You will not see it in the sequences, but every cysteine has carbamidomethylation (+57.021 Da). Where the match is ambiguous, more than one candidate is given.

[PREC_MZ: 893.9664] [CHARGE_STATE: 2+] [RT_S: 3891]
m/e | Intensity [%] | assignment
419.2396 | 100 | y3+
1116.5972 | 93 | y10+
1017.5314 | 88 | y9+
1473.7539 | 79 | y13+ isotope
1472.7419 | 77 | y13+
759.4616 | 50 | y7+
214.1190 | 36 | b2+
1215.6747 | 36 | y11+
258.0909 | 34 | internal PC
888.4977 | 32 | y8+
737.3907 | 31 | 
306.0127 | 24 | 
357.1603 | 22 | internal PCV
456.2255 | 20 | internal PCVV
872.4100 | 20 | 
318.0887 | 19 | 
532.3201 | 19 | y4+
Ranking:
1. VNTPCVVEEGLGIPFR, 99%
Mods: only the fixed ones; Chemical formula: C79H127N21O24S; Theoretical neutral mass: 1785.9084 Da; Error: +5.5 ppm; Matched intensity: 88%; Bond coverage: 9 of 15; Measured neutral mass: 1785.918 Da; Specificity: one end was not made by the enzyme; Order taken from the database: V1-N2, P4-C5, G10-G12, P14-R16

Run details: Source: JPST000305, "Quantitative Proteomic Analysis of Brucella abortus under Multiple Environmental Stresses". The sample was prepared from Brucella abortus. Conditions of this sample: strain: 104-M; material: cells. Proteins were cut into peptides with trypsin. Run on Q Exactive.